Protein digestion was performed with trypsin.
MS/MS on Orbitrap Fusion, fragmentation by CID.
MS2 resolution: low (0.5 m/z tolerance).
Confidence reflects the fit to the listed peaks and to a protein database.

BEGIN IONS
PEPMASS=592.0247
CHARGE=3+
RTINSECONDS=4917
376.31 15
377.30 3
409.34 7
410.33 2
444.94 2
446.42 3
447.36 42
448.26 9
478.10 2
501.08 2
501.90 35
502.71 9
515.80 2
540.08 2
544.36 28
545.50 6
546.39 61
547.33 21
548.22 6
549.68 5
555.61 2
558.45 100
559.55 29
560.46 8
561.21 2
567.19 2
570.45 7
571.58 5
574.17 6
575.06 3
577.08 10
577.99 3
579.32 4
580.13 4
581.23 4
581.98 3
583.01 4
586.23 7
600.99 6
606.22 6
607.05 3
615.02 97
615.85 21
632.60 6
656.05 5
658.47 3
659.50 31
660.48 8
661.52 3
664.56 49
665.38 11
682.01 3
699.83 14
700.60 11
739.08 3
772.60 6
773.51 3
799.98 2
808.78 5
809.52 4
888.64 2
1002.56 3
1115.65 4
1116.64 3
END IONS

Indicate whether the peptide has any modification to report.
Yes, the peptide is modified: a TMT 6/10/11-plex tag on the N-terminus and a TMT 6/10/11-plex tag on K13.

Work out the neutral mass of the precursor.
Neutral mass = 3 × (m/z − 1.00728) = 1773.052 Da.

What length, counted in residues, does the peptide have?
13 residues long.

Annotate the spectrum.
y1+: 376.31
y1+ isotope: 377.30
b6++: 409.34
y2+: 447.36
y2+ isotope: 448.26
b8++: 501.90
y3+: 546.39
y3+ isotope: 547.33
b9++: 558.45
b10++: 615.02
y4+: 659.50
y4+ isotope: 660.48
b11++: 664.56
b12++: 699.83
y5+: 772.60
y5+ isotope: 773.51
b7+: 888.64
b8+: 1002.56
b9+: 1115.65
b9+ isotope: 1116.64

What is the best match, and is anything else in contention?
- (tmt)-RSGASEANLIVAK(tmt) (99%)

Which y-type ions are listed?
y1, y2, y3, y4 and y5.